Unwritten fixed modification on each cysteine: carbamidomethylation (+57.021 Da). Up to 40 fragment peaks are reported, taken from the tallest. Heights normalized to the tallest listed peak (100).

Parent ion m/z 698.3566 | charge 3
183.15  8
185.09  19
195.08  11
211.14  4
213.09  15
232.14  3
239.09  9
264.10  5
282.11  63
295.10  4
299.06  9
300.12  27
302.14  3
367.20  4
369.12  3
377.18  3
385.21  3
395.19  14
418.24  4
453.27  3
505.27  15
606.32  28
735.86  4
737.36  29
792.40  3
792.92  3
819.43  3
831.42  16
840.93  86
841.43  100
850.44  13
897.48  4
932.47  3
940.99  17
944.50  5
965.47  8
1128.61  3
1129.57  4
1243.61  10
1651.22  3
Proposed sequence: DPSLPLLELQDIMTSVSGR with a sodium ion in place of a proton (+21.982 Da); the site is not settled
P(correct): 90%
Precursor neutral mass: 2092.048 Da
Explained peaks: 183.15 is internal LP-CO, 185.09 is a2, 195.08 is b2-H2O, 211.14 is internal LP, 213.09 is b2, 232.14 is y2, 282.11 is b3-H2O, 300.12 is b3, 302.14 is y3-NH3, 395.19 is b4-H2O, 418.24 is y4, 505.27 is y5, 606.32 is y6, 735.86 is y13²⁺, 737.36 is y7, 792.40 is y14²⁺, 840.93 is y15²⁺, 841.43 is y15²⁺ iso1, 850.44 is y8, 897.48 is y16²⁺, 932.47 is y17-NH3²⁺, 940.99 is y17²⁺, 965.47 is y9, 1243.61 is b11

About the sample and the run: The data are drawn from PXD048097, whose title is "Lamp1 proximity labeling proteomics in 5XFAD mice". The sample originates from Mus musculus. The peptides come from proteins digested with trypsin. MS instrument: Q Exactive | fragmentation: HCD.